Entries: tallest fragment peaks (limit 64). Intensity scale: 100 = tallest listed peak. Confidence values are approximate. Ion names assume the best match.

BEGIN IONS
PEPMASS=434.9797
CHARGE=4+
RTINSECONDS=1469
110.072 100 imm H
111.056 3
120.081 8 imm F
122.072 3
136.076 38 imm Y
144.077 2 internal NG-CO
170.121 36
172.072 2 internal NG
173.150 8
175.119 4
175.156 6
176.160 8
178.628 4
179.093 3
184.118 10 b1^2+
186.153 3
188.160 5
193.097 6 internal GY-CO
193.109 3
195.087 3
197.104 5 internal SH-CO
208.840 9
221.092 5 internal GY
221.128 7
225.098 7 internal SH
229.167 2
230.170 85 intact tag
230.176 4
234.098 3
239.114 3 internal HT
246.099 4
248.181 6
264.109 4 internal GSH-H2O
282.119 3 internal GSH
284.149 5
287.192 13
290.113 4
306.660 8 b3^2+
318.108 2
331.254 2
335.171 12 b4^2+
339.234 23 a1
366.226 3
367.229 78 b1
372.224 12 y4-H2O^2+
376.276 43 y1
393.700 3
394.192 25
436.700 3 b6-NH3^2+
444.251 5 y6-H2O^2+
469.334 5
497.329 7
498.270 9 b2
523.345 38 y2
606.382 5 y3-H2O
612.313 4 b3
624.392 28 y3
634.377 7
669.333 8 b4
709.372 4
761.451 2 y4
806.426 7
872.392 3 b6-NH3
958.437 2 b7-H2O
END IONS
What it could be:
1. (tmt)-HMNGYGSHTFK(tmt) (almost certain)
Mods: a TMT 6/10/11-plex tag on the N-terminus and a TMT 6/10/11-plex tag on K11; Formula: C72[13C]8H119N19[15N]2O20S; Share of listed intensity explained: 73%; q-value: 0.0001; Stretches of unproven order: Y5-S7

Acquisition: Organism of origin: Homo sapiens. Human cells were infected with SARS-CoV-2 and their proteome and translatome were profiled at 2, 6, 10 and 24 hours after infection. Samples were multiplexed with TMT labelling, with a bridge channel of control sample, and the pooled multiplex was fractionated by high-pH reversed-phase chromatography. The enzyme used for digestion was trypsin. Recorded with HCD fragmentation (instrument: Q Exactive HF).